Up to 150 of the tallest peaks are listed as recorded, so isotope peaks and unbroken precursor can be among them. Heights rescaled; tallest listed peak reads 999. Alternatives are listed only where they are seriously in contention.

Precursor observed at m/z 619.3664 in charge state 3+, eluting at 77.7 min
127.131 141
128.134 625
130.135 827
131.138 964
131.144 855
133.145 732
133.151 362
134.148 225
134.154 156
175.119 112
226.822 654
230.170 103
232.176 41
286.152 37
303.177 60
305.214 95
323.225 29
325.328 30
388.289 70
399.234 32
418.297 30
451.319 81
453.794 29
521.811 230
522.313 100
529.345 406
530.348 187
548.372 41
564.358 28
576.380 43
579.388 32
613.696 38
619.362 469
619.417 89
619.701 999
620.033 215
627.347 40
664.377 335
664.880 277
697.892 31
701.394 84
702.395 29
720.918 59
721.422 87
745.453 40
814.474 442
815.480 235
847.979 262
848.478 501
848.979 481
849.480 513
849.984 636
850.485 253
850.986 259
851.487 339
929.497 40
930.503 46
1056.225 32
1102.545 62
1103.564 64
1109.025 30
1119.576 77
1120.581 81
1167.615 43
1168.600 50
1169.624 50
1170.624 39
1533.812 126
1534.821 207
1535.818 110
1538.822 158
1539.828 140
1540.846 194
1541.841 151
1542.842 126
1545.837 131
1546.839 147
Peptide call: [TMTpro]-K[TMTpro]W[Trp->Kynurenin]DLGDIIGAR 0.90
Modified residues: a TMTpro tag on the N-terminus, a TMTpro tag on K1 and oxidation to kynurenine on W2
Chemical formula: C71[13C]14H140N18[15N]4O23
Calculated monoisotopic mass: 1855.0813 Da
Bond coverage: 8 of 10
Measured neutral mass: 1855.077 Da
Assignments: tag reporter at 127.13, tag reporter at 128.13, tag reporter at 130.14, tag reporter at 131.14, tag reporter at 131.14, tag reporter at 133.15, tag reporter at 133.15, tag reporter at 134.15, tag reporter at 134.15, y1 at 175.12, y3-NH3 at 286.15, y3 at 303.18, tag ion at 305.21, y4-NH3 at 399.23, b3^2 at 521.81, b3^2 13C at 522.31, y5 at 529.35, y5 13C at 530.35, precursor-NH3^3 at 613.70, precursor^3 at 619.36, precursor^3 13C at 619.70, precursor^3 13C2 at 620.03, y6-NH3 at 627.35, b6^2 at 664.38, b6^2 13C at 664.88, y7 at 701.39, y7 13C at 702.40, b7^2 at 720.92, b7^2 13C at 721.42, y8 at 814.47, y8 13C at 815.48, y9 at 929.50, y9 13C at 930.50, y10-NH3 at 1102.55, y10 at 1119.58, y10 13C at 1120.58

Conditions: The protease used was trypsin. The measurements were made on Orbitrap Fusion Lumos.